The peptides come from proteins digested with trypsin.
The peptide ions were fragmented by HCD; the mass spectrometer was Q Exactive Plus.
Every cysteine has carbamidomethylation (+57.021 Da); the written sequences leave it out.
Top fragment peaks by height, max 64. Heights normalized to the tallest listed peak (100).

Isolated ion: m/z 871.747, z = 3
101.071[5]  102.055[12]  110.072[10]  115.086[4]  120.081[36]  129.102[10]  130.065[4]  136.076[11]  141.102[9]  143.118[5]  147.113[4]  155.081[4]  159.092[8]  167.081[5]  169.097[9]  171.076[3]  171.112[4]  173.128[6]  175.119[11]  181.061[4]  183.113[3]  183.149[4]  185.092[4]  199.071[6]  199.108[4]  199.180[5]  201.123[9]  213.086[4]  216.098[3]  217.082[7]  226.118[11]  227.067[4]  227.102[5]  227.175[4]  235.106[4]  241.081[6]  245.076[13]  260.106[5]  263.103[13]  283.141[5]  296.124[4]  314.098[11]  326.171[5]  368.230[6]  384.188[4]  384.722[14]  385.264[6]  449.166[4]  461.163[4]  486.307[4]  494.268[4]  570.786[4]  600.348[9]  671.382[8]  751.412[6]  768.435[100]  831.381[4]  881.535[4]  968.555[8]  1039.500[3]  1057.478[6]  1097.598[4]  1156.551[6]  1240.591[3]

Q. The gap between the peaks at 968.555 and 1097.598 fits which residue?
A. The peaks are 129.043 apart, matching glutamate (E) with residue mass 129.043.

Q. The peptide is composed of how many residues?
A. A total of 23 residues.

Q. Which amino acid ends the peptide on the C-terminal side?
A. R, that is, arginine.

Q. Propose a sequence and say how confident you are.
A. VTFGEDLS(ph)PEVFDESLPANTPLR (98%)

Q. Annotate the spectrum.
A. 102.055 is immonium E, 120.081 is immonium F, 141.102 is int(PA-28), 169.097 is int(PA), 171.112 is int(TP-28), 173.128 is a2, 175.119 is y1, 183.113 is b2-18, 199.071 is int(ES-18), 199.108 is int(TP), 201.123 is b2, 216.098 is int(NT), 217.082 is int(ES), 227.067 is int(ED-18), 227.102 is int(PE), 235.106 is int(FD-28), 245.076 is int(ED), 263.103 is int(FD), 283.141 is int(PAN), 326.171 is int(PEV), 368.230 is y3-17, 384.188 is int(PANT), 384.722 is y7(2+), 449.166 is int(FGED), 486.307 is y4, 600.348 is y5, 671.382 is y6, 751.412 is y7-17, 768.435 is y7, 831.381 is b8-98, 968.555 is y9, 1057.478 is b10-98, 1097.598 is y10, 1156.551 is b11-98

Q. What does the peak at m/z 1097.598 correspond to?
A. Peak at m/z 1097.598, assigned y10: the last 10 residues (ESLPANTPLR), charge 1+.

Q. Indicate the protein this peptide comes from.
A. Cell division cycle-associated protein 2 (CDCA2, Q69YH5), residues 393 to 415.